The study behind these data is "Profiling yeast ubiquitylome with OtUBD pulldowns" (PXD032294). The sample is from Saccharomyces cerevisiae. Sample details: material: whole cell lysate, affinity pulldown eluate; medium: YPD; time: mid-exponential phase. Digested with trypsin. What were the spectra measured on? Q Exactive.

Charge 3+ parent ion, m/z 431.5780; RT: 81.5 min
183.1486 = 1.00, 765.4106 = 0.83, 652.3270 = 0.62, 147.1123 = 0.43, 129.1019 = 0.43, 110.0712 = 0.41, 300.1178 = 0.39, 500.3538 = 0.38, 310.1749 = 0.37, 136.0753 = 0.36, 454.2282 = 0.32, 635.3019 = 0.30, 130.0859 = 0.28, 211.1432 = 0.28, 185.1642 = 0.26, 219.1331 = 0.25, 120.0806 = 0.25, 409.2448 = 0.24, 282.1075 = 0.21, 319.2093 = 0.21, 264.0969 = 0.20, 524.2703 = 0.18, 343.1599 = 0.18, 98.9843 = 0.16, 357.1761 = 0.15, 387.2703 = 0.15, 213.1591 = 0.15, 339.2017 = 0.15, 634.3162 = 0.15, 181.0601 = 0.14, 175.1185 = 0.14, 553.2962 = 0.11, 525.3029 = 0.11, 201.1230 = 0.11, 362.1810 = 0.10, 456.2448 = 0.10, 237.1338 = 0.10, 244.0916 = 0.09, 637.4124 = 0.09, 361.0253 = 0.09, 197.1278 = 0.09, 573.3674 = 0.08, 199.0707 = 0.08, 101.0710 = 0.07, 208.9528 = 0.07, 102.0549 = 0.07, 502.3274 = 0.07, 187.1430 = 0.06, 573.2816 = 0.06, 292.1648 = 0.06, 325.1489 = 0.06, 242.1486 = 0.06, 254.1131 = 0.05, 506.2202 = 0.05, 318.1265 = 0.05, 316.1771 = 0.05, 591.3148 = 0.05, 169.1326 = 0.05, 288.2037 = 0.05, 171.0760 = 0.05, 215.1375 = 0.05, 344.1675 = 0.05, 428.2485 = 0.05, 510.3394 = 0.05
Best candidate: VHPDLTQEIIK
Match confidence: highly likely, 90%
Runners-up: nothing close
Modifications: none | Measured neutral mass: 1291.712 Da
Peaks accounted for:
imm Q: 101.07
imm E: 102.05
imm H: 110.07
y1-18: 129.10
y1-17: 130.09
y1: 147.11
y3^2: 187.14
b2: 237.13
b3-18: 316.18
y4: 502.33